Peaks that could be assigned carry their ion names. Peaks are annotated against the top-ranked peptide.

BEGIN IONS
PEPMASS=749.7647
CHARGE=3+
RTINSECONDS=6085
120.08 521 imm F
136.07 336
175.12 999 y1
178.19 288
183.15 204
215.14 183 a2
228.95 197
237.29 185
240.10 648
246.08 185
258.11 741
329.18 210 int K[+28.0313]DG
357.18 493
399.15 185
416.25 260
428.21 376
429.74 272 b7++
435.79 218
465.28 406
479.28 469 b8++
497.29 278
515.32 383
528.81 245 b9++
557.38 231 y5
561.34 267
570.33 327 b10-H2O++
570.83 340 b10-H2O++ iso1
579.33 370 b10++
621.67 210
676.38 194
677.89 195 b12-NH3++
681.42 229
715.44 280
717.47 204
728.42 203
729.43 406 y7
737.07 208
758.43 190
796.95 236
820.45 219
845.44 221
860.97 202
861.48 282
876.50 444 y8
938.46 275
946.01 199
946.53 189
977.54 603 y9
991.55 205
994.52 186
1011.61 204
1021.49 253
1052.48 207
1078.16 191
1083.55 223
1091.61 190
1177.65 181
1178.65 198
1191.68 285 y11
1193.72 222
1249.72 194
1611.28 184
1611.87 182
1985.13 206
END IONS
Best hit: EIK[+28.0313]DGK[+28.0313]MVVTLTFGDIVAVR, doubtful

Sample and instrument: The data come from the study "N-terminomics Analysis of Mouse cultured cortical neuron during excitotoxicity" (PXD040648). Sample from Mus musculus. Experimental condition: strain: C57BL/6; material: primary cortical neurons (embryonic, 7 days in vitro); medium: neurobasal medium with B27; extract: N-terminal peptide enrichment (TAILS); fraction: fraction 2. Proteins were subjected to digestion with trypsin. Instrument used: LTQ Orbitrap. Fragmentation used: HCD.